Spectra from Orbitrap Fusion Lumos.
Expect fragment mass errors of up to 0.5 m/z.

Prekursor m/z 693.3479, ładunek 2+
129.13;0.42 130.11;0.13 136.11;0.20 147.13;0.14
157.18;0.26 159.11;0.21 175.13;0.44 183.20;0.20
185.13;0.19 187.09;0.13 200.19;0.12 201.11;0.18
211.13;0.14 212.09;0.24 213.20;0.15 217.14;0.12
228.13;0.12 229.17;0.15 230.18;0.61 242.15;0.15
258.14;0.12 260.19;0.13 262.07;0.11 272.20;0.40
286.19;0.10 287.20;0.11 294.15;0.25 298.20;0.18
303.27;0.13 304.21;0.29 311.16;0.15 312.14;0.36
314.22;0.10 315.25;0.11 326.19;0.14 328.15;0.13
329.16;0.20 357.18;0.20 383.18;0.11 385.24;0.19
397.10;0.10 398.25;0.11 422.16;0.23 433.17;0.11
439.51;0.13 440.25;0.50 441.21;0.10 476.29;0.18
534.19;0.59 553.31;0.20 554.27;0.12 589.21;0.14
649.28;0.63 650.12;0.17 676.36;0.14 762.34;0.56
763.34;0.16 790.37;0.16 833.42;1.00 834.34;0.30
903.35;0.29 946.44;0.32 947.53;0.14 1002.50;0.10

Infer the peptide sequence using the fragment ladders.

Precursor m/z 693.3479 at 2+ works out to 1384.681 Da neutral mass.

In the y series, reading runs from the C-terminus and begins at water plus a proton (19.018):
y1 175.13: +156.11 = R
y2 304.21: +129.08 = E
y3 433.17: +128.96 = E
y4 534.19: +101.02 = T
y5 649.28: +115.09 = D
y6 762.34: +113.06 = L/I
y7 833.42: +71.08 = A
y8 946.44: +113.02 = L/I
Between the last y ion and the whole peptide (MH+): 439.25 = a gap that this step does not resolve

We read the b series from the N-terminus, starting from a proton (1.007):
b2 211.13: +210.12 = a gap, perhaps L/I + P
b3 312.14: +101.01 = T
b4 440.25: +128.11 = K/Q
b5 553.31: +113.06 = L/I

From these steps alone: (210.12 Da)T(K/Q)LALDTEER. Leu and Ile weigh the same, so both are written L.

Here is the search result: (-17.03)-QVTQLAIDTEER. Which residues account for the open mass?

210.12: (-17.03)-QV, 210.100 by calculation
The peptide's calculated mass is 1384.683 Da.

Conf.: 99%
Fragment annotation:
* 175.13 = y1
* 183.20 = a2
* 211.13 = b2
* 286.19 = y2-H2O
* 294.15 = b3-H2O
* 304.21 = y2
* 312.14 = b3
* 422.16 = b4-H2O
* 433.17 = y3
* 440.25 = b4
* 441.21 = b4+i
* 534.19 = y4
* 553.31 = b5
* 649.28 = y5
* 650.12 = y5+i
* 762.34 = y6
* 763.34 = y6+i
* 833.42 = y7
* 834.34 = y7+i
* 946.44 = y8
* 947.53 = y8+i